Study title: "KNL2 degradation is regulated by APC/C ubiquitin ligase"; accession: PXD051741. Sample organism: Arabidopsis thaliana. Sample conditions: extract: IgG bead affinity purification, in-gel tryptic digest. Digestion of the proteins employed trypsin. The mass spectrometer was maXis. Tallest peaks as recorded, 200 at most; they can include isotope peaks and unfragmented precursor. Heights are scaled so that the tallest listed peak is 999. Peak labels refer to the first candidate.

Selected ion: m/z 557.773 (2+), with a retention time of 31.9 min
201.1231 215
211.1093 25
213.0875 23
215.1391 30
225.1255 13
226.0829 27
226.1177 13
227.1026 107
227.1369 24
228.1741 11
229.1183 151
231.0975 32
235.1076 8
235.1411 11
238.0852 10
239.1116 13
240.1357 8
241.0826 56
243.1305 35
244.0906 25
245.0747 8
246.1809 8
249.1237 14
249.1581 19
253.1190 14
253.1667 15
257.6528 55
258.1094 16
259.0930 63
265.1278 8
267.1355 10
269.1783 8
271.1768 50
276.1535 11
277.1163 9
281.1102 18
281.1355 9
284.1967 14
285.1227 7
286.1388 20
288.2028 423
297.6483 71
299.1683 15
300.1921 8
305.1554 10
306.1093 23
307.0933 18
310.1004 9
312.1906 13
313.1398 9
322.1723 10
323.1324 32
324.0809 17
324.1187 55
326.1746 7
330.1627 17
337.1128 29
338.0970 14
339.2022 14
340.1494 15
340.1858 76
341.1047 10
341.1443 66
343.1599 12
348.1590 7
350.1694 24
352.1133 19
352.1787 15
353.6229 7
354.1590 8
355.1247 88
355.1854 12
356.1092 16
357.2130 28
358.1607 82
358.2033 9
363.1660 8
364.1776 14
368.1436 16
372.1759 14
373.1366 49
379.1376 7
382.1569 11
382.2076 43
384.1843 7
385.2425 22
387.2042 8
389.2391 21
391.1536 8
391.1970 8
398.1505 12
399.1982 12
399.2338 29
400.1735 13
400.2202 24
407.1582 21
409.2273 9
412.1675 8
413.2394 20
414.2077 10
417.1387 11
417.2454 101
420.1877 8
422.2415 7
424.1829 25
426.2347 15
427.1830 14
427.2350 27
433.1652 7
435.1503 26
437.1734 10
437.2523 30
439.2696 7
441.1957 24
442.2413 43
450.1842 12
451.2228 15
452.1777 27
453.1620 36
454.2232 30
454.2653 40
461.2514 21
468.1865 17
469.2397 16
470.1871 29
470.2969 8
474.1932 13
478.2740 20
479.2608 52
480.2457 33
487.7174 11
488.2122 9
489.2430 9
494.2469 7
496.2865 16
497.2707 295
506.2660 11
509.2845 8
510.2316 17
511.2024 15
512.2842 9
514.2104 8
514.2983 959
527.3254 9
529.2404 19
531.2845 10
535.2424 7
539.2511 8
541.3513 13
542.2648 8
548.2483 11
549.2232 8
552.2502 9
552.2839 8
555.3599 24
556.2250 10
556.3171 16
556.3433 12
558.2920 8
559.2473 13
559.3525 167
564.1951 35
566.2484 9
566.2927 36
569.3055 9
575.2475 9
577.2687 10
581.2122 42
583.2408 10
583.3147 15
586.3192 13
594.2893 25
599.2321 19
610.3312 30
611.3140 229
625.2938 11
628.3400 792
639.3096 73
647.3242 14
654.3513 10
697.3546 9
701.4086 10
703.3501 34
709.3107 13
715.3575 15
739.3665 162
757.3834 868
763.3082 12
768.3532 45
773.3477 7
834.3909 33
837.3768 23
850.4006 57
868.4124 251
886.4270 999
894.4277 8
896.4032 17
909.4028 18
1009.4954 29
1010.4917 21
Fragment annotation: 201.1231 (a2); 211.1093 (b2-H2O); 226.0829 (int. EN-H2O); 227.1026 (int. PE); 229.1183 (b2); 231.0975 (int. EE-CO); 241.0826 (int. EE-H2O); 244.0906 (int. EN); 257.6528 (y4²⁺); 259.0930 (int. EE); 271.1768 (y2-NH3); 288.2028 (y2); 323.1324 (int. ENP-H2O); 330.1627 (a3); 340.1494 (b3-H2O); 340.1858 (int. PEL); 341.1443 (int. ENP); 355.1247 (int. EEN-H2O); 358.1607 (b3); 372.1759 (int. LEE); 373.1366 (int. EEN); 399.2338 (y3-H2O); 400.2202 (y3-NH3); 417.2454 (y3); 470.1871 (int. EENP); 496.2865 (y4-H2O); 497.2707 (y4-NH3); 514.2983 (y4); 583.2408 (b5-H2O); 610.3312 (y5-H2O); 611.3140 (y5-NH3); 628.3400 (y5); 739.3665 (y6-H2O); 757.3834 (y6); 868.4124 (y7-H2O); 886.4270 (y7)
Proposed sequence: DLEENPELR
Probability: 0.99
Alternative assignments: none
Modified residues: none; Molecular formula: C46H75N13O19; Calculated monoisotopic mass: 1113.5302 Da; Stretches of unproven order: D1-L2, L8-R9